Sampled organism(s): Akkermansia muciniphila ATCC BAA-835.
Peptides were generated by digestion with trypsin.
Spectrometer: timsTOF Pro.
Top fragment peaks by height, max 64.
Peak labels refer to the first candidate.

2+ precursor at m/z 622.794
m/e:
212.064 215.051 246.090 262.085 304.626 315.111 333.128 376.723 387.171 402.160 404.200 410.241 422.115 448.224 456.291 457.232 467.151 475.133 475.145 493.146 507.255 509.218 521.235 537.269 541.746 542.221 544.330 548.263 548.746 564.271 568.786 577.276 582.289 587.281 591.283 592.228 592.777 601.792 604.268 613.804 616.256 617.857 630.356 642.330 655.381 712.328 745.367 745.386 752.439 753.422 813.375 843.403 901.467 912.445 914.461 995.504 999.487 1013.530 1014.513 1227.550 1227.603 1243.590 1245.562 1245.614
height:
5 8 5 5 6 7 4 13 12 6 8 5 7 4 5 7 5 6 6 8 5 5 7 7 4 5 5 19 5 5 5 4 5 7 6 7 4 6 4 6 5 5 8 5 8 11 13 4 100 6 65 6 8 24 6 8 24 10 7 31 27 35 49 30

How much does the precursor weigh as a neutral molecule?
The neutral mass is 1243.573 Da, from (m/z − 1.00728) × 2.

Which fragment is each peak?
- y6+, 655.381
- y7+ +P, 752.439
- y7++, 376.723
- y9+ +TC(cam), 1013.530
- y9++, 507.255
- y10++ +C(cam), 587.281
- b3+ +AC(cam)T, 333.128
- b4+ +C(cam), 493.146
- y8-NH3++, 448.224
- y9-H2O+, 995.504
- b3-H2O+, 315.111
- b4-H2O+, 475.145
- precursor-H2O++, 613.804
- int. PAQI, 410.241
- int. C(cam)TC(cam), 422.115

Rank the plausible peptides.
AC(cam)TC(cam)PPAQIAR 0.98

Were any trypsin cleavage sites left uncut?
The peptide contains none.

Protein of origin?
Mg chelatase, subunit ChlI (Amuc_0788, B2UQ87), residues 364 to 374.

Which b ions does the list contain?
b3 and b4.